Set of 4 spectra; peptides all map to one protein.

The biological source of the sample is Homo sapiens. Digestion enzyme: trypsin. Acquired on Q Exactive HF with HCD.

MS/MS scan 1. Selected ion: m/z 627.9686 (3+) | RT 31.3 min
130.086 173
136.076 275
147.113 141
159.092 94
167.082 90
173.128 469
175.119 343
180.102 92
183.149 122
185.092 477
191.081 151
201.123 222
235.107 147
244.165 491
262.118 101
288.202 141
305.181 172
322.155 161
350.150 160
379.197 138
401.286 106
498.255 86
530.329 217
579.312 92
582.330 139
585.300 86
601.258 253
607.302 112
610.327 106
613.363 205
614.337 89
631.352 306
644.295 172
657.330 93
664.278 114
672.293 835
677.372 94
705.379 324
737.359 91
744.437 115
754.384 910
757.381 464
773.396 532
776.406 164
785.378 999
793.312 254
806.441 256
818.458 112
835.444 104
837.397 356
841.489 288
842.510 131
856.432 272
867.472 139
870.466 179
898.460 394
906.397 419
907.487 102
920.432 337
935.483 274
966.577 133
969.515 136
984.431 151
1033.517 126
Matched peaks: 175.119 y_1, 288.202 y_2, 401.286 y_3, 530.329 y_4, 677.372 y_5, 837.397 y_6, 984.431 y_7, 601.258 b_5, 672.293 b_6, 785.378 b_7, 898.460 b_8, 613.363 y_5-64, 773.396 y_6-64, 920.432 y_7-64, 1033.517 y_8-64, 644.295 a_6, 757.381 a_7, 870.466 a_8
Likeliest peptide: GEREEAILM(ox)C(cam)M(ox)EIIR
How sure: 99%

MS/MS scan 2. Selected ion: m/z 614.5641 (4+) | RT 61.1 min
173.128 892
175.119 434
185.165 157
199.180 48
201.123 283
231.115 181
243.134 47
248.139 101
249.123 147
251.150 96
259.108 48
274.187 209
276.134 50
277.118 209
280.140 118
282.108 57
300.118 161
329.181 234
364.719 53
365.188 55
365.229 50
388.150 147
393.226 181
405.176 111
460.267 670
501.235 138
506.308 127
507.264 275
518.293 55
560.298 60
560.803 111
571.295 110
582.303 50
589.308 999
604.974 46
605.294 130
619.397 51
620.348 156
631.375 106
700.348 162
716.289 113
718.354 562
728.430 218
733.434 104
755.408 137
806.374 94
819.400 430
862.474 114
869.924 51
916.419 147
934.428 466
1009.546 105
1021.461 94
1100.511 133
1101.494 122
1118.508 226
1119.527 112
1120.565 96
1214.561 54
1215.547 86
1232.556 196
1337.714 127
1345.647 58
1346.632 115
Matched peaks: 175.119 y_1, 274.187 y_2, 460.267 y_3, 589.308 y_4, 718.354 y_5, 819.400 y_6, 934.428 y_7, 1021.461 y_8, 1118.508 y_9, 1232.556 y_10, 1345.647 y_11, 201.123 b_2, 329.181 b_3, 605.294 b_5, 1337.714 b_12, 571.295 y_4-18, 700.348 y_5-18, 916.419 y_7-18, 1100.511 y_9-18, 1101.494 y_9-17, 173.128 a_2, 243.134 internal-EL, 248.139 internal-QF-28, 249.123 internal-FE-28, 251.150 internal-HL, 259.108 internal-FE-18, 276.134 internal-QF, 277.118 internal-FE, 280.140 internal-AAH, 282.108 internal-PSD-18, 300.118 internal-PSD, 393.226 internal-IAAH, 405.176 internal-QFE
Likeliest peptide: SLQFELIAAHLNPSDTEEWVR
How sure: 99%

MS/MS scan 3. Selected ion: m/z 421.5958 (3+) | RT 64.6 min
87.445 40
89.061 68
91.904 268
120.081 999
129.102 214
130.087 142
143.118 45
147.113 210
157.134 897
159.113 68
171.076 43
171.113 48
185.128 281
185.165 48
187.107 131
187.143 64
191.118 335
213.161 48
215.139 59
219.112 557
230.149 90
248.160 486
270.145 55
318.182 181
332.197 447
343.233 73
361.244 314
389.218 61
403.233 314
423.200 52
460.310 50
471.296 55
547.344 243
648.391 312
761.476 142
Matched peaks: 147.113 y_1, 248.160 y_2, 361.244 y_3, 460.310 y_4, 547.344 y_5, 648.391 y_6, 761.476 y_7, 185.128 b_2, 332.197 b_3, 403.233 b_4, 129.102 y_1-18, 130.087 y_1-17, 230.149 y_2-18, 343.233 y_3-18, 157.134 a_2, 143.118 internal-AV-28, 159.113 internal-SV-28, 171.113 internal-AV, 185.165 internal-VL-28, 187.107 internal-SV, 187.143 internal-LT-28, 191.118 internal-FA-28, 213.161 internal-VL, 215.139 internal-LT, 219.112 internal-FA, 318.182 internal-FAV, 120.081 imm F
Likeliest peptide: AIFAVLTSVLTK
How sure: 99%

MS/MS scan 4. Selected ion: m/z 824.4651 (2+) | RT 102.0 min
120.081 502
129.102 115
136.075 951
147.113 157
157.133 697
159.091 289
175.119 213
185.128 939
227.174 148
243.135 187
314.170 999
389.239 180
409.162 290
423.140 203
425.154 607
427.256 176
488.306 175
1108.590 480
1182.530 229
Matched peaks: 147.113 y_1, 389.239 y_3, 488.306 y_4, 1108.590 y_10, 185.128 b_2, 314.170 b_3, 427.256 b_4, 129.102 y_1-18, 157.133 a_2, 227.174 internal-II, 243.135 internal-LE, 120.081 imm F
Likeliest peptide: ALEIITDFSGIVLEK
How sure: 99%

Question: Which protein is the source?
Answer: General transcription factor 3C polypeptide 3 (GTF3C3, Q9Y5Q9).

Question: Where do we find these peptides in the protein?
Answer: GEREEAILMCMEIIR (163-177), SLQFELIAAHLNPSDTEEWVR (202-222), ALEIITDFSGIVLEK (345-359), AIFAVLTSVLTK (611-622).

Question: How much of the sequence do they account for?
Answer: The peptides include 63 of the 886 residues of the protein (7%).